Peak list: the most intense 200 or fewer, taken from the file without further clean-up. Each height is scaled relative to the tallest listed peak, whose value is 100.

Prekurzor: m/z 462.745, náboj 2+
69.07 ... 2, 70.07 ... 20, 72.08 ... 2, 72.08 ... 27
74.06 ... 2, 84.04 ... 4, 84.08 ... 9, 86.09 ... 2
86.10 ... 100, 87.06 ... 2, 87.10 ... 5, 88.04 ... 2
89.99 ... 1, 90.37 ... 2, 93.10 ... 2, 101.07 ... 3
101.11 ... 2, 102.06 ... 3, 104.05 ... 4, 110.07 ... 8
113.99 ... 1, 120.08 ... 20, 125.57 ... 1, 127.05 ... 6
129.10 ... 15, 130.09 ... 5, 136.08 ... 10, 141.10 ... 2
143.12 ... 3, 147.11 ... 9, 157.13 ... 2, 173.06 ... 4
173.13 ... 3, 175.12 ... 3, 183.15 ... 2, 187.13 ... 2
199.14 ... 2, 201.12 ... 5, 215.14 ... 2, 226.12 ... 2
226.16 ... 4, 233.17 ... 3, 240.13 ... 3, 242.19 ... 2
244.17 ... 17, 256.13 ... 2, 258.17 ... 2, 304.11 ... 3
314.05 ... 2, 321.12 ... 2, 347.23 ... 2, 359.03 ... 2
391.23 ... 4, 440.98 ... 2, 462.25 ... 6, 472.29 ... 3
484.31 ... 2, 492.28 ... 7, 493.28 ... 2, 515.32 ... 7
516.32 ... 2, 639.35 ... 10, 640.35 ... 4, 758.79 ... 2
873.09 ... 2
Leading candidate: GDIFTFPK
Probability correct: 0.99
Modifications: none; Molecular formula: C45H65N9O12; Theoretical neutral mass: 923.4753 Da; Share of listed intensity explained: 60%; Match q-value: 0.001
Interpreted peaks:
y1: 147.11
y2: 244.17
y3: 391.23
y4: 492.28
y5: 639.35
b2: 173.06
y1-H2O: 129.10
y1-NH3: 130.09
y2-H2O: 226.16
P immonium: 70.07
T immonium: 74.06
K-NH3 immonium: 84.08
L/I immonium: 86.10
D immonium: 88.04
K immonium: 101.11
F immonium: 120.08
L/I immonium M+1: 87.10
y4 M+1: 493.28
y5 M+1: 640.35

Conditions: The sample was prepared from Maribacter sp. MAR_2009_72. Cells pelleted, bead-beating lysis, short SDS-PAGE run, in-gel trypsin digestion, C18 desalting; EASY-nLC 1200 with self-packed C18 column, 85 min gradient, Q Exactive HF data-dependent top 15 acquisition, label-free quantification. The sample: strain: MAR_2009_72 (DSM 29384); material: cells; medium: HaHa_100V with 0.3 g/L casamino acids; treatment: galactose; dose: 2 g/L; time: harvest at OD600 0.25. Cleavage enzyme: trypsin. Fragmentation was carried out by HCD, with Q Exactive HF as the instrument.